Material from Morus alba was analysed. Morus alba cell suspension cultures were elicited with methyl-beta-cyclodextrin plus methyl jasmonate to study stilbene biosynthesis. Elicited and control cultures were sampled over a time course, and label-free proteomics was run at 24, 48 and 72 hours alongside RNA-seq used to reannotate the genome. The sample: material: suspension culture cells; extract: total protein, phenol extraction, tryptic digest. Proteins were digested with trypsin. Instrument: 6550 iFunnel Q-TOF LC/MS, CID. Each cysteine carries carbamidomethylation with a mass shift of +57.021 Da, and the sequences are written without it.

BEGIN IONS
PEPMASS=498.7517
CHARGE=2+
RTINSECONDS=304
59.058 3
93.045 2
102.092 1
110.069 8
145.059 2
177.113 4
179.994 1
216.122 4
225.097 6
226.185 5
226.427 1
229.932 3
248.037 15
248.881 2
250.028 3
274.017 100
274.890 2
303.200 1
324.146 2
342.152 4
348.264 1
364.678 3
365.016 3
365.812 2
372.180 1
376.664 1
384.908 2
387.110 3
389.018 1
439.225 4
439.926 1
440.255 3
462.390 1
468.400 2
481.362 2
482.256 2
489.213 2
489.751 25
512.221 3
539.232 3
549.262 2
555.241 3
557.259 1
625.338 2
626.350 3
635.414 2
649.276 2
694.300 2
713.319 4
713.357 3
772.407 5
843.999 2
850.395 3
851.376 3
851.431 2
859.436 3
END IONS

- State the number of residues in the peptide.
  It contains 9 residues.

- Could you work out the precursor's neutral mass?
  995.489 Da, calculated as (m/z − 1.00728) × 2.

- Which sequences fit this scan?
    HSFANHGVK - very likely, 90%

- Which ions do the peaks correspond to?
  110.07 = Imm-H, 225.10 = b2, 303.20 = y3, 440.26 = y4, 489.75 = precursor-H2O 2+, 539.23 = b5-H2O, 625.34 = y6, 694.30 = b6, 772.41 = y7, 850.40 = b8, 859.44 = y8

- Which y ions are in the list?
  y3, y4, y6, y7 and y8.

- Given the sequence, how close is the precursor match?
  The deviation from the calculated m/z of 498.7541 is -4.9 ppm.

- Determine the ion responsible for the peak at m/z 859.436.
  You are looking at y8 at m/z 859.436, which corresponds to the last 8 residues (SFANHGVK), charge 1+.

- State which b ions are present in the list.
  b2, b6 and b8.